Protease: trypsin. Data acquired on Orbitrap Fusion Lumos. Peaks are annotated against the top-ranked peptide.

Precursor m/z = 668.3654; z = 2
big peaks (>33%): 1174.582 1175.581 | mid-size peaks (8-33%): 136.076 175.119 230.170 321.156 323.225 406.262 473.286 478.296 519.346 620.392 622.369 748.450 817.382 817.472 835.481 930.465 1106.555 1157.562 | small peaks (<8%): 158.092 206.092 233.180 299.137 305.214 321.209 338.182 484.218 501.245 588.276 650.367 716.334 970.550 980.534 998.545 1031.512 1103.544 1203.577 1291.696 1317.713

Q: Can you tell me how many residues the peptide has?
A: 8 amino acid residues.

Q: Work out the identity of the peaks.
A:
| m/z | ion |
|---|---|
| 175.119 | y(1) |
| 338.182 | y(2) |
| 501.245 | y(3) |
| 588.276 | y(4) |
| 716.334 | y(5) |
| 817.382 | y(6) |
| 930.465 | y(7) |
| 406.262 | b(1) |
| 519.346 | b(2) |
| 620.392 | b(3) |
| 748.450 | b(4) |
| 835.481 | b(5) |
| 998.545 | b(6) |
| 158.092 | y(1)-NH3 |
| 321.156 | y(2)-NH3 |
| 484.218 | y(3)-NH3 |
| 817.472 | b(5)-H2O |
| 980.534 | b(6)-H2O |
| 970.550 | a(6) |
| 136.076 | imm(Y) |
| 305.214 | intact tag |

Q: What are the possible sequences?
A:
#1 (+304.21)-TITQSYYR: 99%

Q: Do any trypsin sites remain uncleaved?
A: It has none.

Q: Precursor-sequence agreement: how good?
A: The calculated m/z equals 668.3650; accordingly, the error equals +0.6 ppm.